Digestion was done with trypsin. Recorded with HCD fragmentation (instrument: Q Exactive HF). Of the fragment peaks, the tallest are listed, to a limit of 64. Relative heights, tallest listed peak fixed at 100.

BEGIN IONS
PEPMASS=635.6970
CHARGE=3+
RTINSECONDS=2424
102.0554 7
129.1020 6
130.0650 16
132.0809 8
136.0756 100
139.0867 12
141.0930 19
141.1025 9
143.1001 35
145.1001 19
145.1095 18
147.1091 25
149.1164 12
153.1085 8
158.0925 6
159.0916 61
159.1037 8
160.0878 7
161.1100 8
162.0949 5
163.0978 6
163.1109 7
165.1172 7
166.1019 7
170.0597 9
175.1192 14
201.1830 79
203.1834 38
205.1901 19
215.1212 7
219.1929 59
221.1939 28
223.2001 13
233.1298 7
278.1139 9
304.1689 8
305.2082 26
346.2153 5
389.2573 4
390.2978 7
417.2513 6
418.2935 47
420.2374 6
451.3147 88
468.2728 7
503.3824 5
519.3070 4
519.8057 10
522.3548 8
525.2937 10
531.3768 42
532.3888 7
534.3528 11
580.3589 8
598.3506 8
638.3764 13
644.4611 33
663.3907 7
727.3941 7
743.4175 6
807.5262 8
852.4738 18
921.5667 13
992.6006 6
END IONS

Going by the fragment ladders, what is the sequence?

With a charge of 3+, the precursor at m/z 635.6970 amounts to 1904.069 Da as a neutral molecule.

In the y series, reading runs from the C-terminus and begins at water plus a proton (19.018):
y1 451.3147: +432.2969 = K(+304.21)
y2 598.3506: +147.0359 = M(+15.99)
y3 727.3941: +129.0435 = E
Gap from the last y ion to MH+: 1177.68 = an unresolved gap

Series: b; read from: N-terminus; start: a proton (1.007):
b1 418.2935: +417.2862 = L/I with the terminal +304.21
b2 531.3768: +113.0833 = L/I
b3 644.4611: +113.0843 = L/I
b4 807.5262: +163.0651 = Y
b5 921.5667: +114.0405 = N
b6 992.6006: +71.0339 = A

b 992.6006 plus y 727.3941 differs from the neutral mass plus two protons by 186.09 = W

The peptide in the match is [iTRAQ8plex]-LLLYNAWEM[Oxidation]K[iTRAQ8plex], at 1904.069 Da by calculation. The steps do not tell L from I, so the letters chosen there are not shown by the ladders.

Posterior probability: 0.99
Marked peaks: 102.0554 [imm. E]; 136.0756 [imm. Y]; 159.0916 [imm. W]; 305.2082 [whole tag]; 390.2978 [a1]; 418.2935 [b1]; 451.3147 [y1]; 503.3824 [a2]; 531.3768 [b2]; 534.3528 [y2-CH4SO]; 598.3506 [y2]; 644.4611 [b3]; 663.3907 [y3-CH4SO]; 727.3941 [y3]; 807.5262 [b4]; 921.5667 [b5]; 992.6006 [b6]